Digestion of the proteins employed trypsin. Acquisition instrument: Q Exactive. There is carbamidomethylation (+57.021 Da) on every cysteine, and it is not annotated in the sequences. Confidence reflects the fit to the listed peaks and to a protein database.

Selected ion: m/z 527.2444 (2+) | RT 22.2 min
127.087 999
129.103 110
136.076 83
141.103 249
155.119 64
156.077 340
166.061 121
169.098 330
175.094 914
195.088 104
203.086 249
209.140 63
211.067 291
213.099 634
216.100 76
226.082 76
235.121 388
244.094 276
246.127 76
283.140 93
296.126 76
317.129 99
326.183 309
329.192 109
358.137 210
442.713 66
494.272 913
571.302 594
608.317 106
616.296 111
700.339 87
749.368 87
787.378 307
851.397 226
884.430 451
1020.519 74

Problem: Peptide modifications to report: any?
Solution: No, nothing to report.

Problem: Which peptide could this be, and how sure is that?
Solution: AMNENPAIGH
Chance of being right: 99%

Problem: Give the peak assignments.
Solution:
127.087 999 ?
129.103 110 ?
136.076 83 ?
141.103 249 ?
155.119 64 ?
156.077 340 y_1
166.061 121 ?
169.098 330 ?
175.094 914 ?
195.088 104 y_2-H2O
203.086 249 b_2
209.140 63 ?
211.067 291 ?
213.099 634 y_2
216.100 76 ?
226.082 76 ?
235.121 388 ?
244.094 276 ?
246.127 76 ?
283.140 93 int NPA
296.126 76 ?
317.129 99 b_3
326.183 309 y_3
329.192 109 ?
358.137 210 int NEN
442.713 66 ?
494.272 913 y_5
571.302 594 ?
608.317 106 y_6
616.296 111 ?
700.339 87 ?
749.368 87 ?
787.378 307 ?
851.397 226 y_8
884.430 451 ?
1020.519 74 ?

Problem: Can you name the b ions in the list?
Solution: b2 and b3.

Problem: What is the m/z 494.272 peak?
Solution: The identity of the m/z 494.272 peak is y_5: the last 5 residues (PAIGH), charge 1+.